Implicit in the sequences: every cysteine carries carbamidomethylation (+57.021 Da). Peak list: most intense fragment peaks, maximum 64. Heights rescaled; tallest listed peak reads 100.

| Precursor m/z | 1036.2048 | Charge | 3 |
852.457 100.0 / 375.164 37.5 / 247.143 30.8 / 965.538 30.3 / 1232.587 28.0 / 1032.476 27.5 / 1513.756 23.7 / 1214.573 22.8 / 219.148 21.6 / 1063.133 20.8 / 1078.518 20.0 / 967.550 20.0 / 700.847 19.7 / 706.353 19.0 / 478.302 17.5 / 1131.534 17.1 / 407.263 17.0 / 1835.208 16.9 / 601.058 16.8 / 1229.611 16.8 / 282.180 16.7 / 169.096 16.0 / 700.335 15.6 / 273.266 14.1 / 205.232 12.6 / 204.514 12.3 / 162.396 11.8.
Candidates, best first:
  VFVFDAHSEVTPALLNNSTVIPNYAFIK 0.90
PTMs: none
Calculated mass: 3105.6175 Da
Intensity explained: 71%
Bonds covered: 10 of 27
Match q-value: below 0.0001
Protein match: Ribose-phosphate pyrophosphokinase (Fjoh_0755, A5FLY3)
Position in protein: 113-140
Organism: Flavobacterium johnsoniae
Neutral mass: 3105.593 Da
Fragment matches: 407.263 y_3, 478.302 y_4, 852.457 y_7, 965.538 y_8, 247.143 b_2, 1032.476 b_9, 1131.534 b_10, 1232.587 b_11, 700.847 b_13 2+, 1513.756 b_14, 1214.573 b_11-H2O, 219.148 a_2, 169.096 internal-PA, 282.180 internal-PAL, 375.164 internal-PNY, 706.353 internal-PNYAFI

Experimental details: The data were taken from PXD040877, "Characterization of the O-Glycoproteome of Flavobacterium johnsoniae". Taxonomy: Flavobacterium johnsoniae UW101. The sample: strain: UW101; material: soluble fraction; extract: SDS-PAGE gel bands, trypsin digest. The proteins were cleaved with trypsin. The instrument was Orbitrap Fusion Lumos.